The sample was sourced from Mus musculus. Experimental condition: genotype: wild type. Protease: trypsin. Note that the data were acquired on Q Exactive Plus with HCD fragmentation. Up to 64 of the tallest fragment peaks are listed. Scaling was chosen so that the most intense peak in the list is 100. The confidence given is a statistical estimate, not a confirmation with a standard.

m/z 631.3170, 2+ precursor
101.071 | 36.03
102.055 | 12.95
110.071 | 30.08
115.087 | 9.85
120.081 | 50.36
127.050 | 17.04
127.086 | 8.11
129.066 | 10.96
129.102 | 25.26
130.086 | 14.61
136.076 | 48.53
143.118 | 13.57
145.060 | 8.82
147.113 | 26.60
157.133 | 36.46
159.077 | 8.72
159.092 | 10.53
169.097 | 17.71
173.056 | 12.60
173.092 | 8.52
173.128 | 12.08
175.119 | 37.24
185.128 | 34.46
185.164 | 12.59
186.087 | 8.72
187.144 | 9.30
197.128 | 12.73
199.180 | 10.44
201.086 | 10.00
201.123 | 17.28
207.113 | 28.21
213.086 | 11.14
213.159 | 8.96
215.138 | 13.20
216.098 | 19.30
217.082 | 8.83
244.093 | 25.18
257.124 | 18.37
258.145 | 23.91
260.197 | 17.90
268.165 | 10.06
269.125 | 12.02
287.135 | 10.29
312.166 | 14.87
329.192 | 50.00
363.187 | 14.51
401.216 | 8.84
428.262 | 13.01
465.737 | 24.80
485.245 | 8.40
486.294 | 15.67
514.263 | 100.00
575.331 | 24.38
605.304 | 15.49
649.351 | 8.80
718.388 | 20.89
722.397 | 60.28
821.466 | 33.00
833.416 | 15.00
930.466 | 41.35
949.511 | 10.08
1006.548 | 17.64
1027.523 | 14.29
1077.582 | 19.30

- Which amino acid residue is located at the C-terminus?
  Arginine, symbol R.

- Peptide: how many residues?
  Length: 11 residues.

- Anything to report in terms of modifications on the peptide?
  The answer is no.

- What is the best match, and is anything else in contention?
  SFPPDLGFPER
Certainty: 0.99

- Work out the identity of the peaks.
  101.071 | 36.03 ?
102.055 | 12.95 Imm-E
110.071 | 30.08 ?
115.087 | 9.85 ?
120.081 | 50.36 Imm-F
127.050 | 17.04 ?
127.086 | 8.11 ?
129.066 | 10.96 ?
129.102 | 25.26 ?
130.086 | 14.61 ?
136.076 | 48.53 ?
143.118 | 13.57 ?
145.060 | 8.82 ?
147.113 | 26.60 ?
157.133 | 36.46 ?
159.077 | 8.72 ?
159.092 | 10.53 ?
169.097 | 17.71 ?
173.056 | 12.60 ?
173.092 | 8.52 ?
173.128 | 12.08 ?
175.119 | 37.24 y1
185.128 | 34.46 ?
185.164 | 12.59 ?
186.087 | 8.72 ?
187.144 | 9.30 ?
197.128 | 12.73 ?
199.180 | 10.44 ?
201.086 | 10.00 ?
201.123 | 17.28 ?
207.113 | 28.21 a2
213.086 | 11.14 ?
213.159 | 8.96 ?
215.138 | 13.20 ?
216.098 | 19.30 ?
217.082 | 8.83 ?
244.093 | 25.18 ?
257.124 | 18.37 ?
258.145 | 23.91 ?
260.197 | 17.90 ?
268.165 | 10.06 ?
269.125 | 12.02 ?
287.135 | 10.29 y2-NH3
312.166 | 14.87 ?
329.192 | 50.00 ?
363.187 | 14.51 ?
401.216 | 8.84 y3
428.262 | 13.01 ?
465.737 | 24.80 y8++
485.245 | 8.40 ?
486.294 | 15.67 ?
514.263 | 100.00 y9++
575.331 | 24.38 ?
605.304 | 15.49 y5
649.351 | 8.80 ?
718.388 | 20.89 y6
722.397 | 60.28 ?
821.466 | 33.00 ?
833.416 | 15.00 y7
930.466 | 41.35 y8
949.511 | 10.08 ?
1006.548 | 17.64 ?
1027.523 | 14.29 y9
1077.582 | 19.30 ?

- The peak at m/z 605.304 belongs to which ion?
  What appears at m/z 605.304 is y5, namely the last 5 residues (GFPER), charge 1+.

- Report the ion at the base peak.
  That peak, m/z 514.263, is y9++: the last 9 residues (PPDLGFPER), charge 2+.